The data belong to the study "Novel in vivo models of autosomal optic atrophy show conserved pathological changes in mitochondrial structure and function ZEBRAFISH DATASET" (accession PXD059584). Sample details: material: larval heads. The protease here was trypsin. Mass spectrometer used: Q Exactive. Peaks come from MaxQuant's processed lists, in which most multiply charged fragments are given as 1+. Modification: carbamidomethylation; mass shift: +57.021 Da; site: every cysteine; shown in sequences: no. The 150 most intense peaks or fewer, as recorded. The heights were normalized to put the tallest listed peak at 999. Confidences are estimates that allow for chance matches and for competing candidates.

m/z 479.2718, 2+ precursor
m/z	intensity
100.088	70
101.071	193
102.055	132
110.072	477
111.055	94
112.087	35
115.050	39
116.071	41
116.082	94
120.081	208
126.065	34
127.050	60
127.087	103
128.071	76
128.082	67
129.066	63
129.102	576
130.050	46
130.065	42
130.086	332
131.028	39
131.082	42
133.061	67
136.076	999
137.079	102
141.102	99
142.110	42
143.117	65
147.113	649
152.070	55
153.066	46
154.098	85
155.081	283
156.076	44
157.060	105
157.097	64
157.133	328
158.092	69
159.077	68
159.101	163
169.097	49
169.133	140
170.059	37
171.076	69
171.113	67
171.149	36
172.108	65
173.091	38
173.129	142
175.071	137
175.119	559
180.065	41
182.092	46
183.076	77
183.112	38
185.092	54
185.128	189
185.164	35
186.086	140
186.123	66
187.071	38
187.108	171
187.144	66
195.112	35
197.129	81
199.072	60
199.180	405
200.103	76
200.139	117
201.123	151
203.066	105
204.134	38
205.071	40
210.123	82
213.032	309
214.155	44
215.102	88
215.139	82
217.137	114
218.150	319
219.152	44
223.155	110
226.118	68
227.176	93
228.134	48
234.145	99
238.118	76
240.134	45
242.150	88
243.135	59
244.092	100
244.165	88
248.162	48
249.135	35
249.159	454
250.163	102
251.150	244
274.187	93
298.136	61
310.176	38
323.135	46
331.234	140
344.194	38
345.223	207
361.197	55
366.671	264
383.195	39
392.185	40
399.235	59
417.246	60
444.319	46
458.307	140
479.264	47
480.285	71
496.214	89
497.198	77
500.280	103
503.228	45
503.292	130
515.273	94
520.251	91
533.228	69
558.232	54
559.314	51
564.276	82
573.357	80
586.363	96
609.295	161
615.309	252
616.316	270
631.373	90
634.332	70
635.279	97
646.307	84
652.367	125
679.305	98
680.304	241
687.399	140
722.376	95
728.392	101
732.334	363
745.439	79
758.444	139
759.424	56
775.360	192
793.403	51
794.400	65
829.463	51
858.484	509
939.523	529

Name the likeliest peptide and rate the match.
{"QAANELLAK": 0.99}

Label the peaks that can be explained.
147.113 = y1, 129.102 = y1-H2O, 130.086 = y1-NH3, 218.150 = y2, 101.071 = a1, 609.295 = b6-H2O, 201.123 = y2-NH3, 331.234 = y3, 687.399 = y6, 758.444 = y7, 102.055 = imm. E, 200.139 = y2-H2O, 722.376 = b7-H2O, 496.214 = b5-H2O, 573.357 = y5, 183.076 = b2-NH3, 497.198 = b5-NH3, 200.103 = b2, 172.108 = a2, 794.400 = b8-NH3, 182.092 = b2-H2O, 444.319 = y4, 219.152 = y2 13C